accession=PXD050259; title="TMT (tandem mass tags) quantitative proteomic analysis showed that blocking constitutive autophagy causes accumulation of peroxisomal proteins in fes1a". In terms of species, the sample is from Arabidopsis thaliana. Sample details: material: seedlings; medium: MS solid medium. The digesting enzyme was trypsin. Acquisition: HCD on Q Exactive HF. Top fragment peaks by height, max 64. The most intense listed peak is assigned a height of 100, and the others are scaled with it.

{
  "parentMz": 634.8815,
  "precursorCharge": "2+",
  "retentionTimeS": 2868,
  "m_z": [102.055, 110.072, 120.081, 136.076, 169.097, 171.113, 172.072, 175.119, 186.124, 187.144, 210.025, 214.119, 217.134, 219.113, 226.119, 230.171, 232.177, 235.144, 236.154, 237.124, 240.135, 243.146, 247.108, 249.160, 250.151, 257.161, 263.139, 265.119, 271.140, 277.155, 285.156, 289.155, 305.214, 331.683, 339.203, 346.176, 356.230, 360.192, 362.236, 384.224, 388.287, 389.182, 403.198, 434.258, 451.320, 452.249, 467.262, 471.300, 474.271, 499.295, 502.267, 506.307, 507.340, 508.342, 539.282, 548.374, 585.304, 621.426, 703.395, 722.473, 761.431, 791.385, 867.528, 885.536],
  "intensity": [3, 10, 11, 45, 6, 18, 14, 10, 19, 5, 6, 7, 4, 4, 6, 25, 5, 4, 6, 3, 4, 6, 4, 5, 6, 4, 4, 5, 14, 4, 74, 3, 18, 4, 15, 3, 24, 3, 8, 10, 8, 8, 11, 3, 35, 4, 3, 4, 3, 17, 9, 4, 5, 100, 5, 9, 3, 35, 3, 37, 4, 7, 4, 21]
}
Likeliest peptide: LGNVYTIGK(+304.21)
Match confidence: 99%
Alternative assignments: -
Mods: a TMTpro tag on K9; Formula: C52[13C]7H98N12[15N]2O16; Mass error: +1.9 ppm; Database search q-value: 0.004; Order not fixed by the main ion series: L1-G2
Fragment ions: 136.076 [Imm-Y], 171.113 [b2], 172.072 [int GN], 186.124 [int NV-CO], 214.119 [int NV], 235.144 [int VY-CO], 237.124 [int YT-CO], 247.108 [int YT-H2O], 257.161 [a3], 263.139 [int VY], 265.119 [int YT], 271.140 [int GNV], 285.156 [b3], 305.214 [cleaved tag], 356.230 [a4], 384.224 [b4], 451.320 [y1], 508.342 [y2], 621.426 [y3], 722.473 [y4], 867.528 [y5-H2O], 885.536 [y5]